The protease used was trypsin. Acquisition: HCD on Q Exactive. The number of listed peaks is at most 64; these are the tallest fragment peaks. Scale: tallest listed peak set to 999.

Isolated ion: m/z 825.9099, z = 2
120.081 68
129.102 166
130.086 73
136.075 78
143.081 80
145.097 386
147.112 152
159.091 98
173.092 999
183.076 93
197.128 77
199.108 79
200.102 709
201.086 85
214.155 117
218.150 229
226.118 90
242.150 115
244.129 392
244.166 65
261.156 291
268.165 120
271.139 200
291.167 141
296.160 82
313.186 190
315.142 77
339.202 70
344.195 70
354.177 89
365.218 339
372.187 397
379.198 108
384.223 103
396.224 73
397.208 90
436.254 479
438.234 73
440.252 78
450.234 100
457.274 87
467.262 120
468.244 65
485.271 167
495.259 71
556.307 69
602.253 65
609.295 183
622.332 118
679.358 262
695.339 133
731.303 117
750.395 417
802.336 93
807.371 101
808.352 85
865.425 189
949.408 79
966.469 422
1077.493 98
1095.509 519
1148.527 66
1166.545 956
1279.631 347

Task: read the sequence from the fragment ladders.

Precursor neutral mass is 1649.805 Da (m/z 825.9099, charge state 2+).

y-ion ladder, read starting at the C-terminus, from H2O plus a proton (19.018):
y1 147.112: +128.094 = K
y2 218.150: +71.038 = A
y3 365.218: +147.068 = F
y4 436.254: +71.036 = A
y5 622.332: +186.078 = W
y6 679.358: +57.026 = G
y7 750.395: +71.037 = A
y8 865.425: +115.030 = D
y9 966.469: +101.044 = T
y10 1095.509: +129.040 = E
y11 1166.545: +71.036 = A
y12 1279.631: +113.086 = L/I
From the last y ion to the intact peptide (MH+): 371.18 = an open gap

For the b series, read from the N-terminus and start from a proton (1.007):
b2 173.092: +172.085 = a gap that could be A + T
b3 244.129: +71.037 = A
b4 372.187: +128.058 = Q
b5 485.271: +113.084 = L/I
b6 556.307: +71.036 = A

Combined: <172.085>AQLAETDAGWAFAK. These steps give only the mass of each gap. I and L are not distinguished.

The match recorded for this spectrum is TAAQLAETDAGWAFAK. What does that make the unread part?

172.085: TA, 172.085 by calculation
Calculated mass 1649.805 Da; observed 1649.805 Da.

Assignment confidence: 0.99
Peak annotations:
147.112,y1+
218.150,y2+
365.218,y3+
436.254,y4+
622.332,y5+
679.358,y6+
750.395,y7+
865.425,y8+
966.469,y9+
1095.509,y10+
1166.545,y11+
1279.631,y12+
173.092,b2+
244.129,b3+
372.187,b4+
485.271,b5+
556.307,b6+
129.102,y1-H2O+
130.086,y1-NH3+
1077.493,y10-H2O+
1148.527,y11-H2O+
695.339,y13-H2O++
226.118,b3-H2O+
354.177,b4-H2O+
467.262,b5-H2O+
468.244,b5-NH3+
145.097,a2+
344.195,a4+
457.274,a5+
143.081,internal AA
183.076,internal AE-H2O
200.102,internal AQ
201.086,internal AE
214.155,internal QL-CO
242.150,internal QL
271.139,internal AAQ
313.186,internal AQL
315.142,internal AGW
384.223,internal AAQL
120.081,Imm-F
159.091,Imm-W